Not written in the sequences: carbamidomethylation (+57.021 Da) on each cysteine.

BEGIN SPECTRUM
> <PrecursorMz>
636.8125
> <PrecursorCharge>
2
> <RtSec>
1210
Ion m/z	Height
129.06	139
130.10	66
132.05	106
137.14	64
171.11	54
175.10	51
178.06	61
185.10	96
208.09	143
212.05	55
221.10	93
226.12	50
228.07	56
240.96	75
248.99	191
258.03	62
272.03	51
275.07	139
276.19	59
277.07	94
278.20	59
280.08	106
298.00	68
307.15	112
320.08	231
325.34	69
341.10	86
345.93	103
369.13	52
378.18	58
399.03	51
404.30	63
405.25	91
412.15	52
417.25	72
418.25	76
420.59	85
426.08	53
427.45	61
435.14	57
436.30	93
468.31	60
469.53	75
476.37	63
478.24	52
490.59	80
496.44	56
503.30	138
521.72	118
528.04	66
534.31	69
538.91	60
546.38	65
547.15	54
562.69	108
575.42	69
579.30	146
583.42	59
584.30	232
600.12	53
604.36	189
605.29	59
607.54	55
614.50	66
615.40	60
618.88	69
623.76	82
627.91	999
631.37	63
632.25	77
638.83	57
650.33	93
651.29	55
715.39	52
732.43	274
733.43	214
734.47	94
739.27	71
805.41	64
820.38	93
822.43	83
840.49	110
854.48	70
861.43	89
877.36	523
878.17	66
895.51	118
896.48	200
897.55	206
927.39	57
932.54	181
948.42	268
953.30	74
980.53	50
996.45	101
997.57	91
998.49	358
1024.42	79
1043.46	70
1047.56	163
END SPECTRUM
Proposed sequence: QPVAGSEGAQYR[Label:13C(6)15N(4)] - secure, 99%
Modified residues: a heavy SILAC label on R12
Calculated mass: 1271.6134 Da
Precursor error: -2.3 ppm
Matched intensity: 32%
Bonds covered: 8 of 11
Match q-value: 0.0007
From protein: Testin (TES, Q9UGI8)
Residues: 135-146
Neutral mass: 1271.610 Da
Peak assignments: 185.10 y_1 | 208.09 b_2-H2O | 226.12 b_2 | 307.15 b_3-H2O | 325.34 b_3 | 378.18 b_4-H2O | 436.30 b_5-NH3 | 476.37 y_3 | 604.36 y_5 | 605.29 y_5 13C | 627.91 prec-H2O^2 | 715.39 y_6-H2O | 733.43 y_6 | 734.47 y_6 13C | 820.38 y_7 | 877.36 y_8 | 878.17 y_8 13C | 948.42 y_9 | 1047.56 y_10

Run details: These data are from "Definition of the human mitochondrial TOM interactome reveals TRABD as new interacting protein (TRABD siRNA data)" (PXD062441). The sample comes from Homo sapiens. Recorded for this sample: strain: HEK293 Flp-In T-REx; material: whole cell lysate; medium: SILAC DMEM high glucose with 10% dialyzed FBS; time: 72 h after siRNA transfection; silac mix: TRABD siRNA versus non-targeting siRNA. Protein cleavage by trypsin. Fragmentation: HCD; instrument: Orbitrap Ascend. MS2 resolution: low (0.5 m/z tolerance).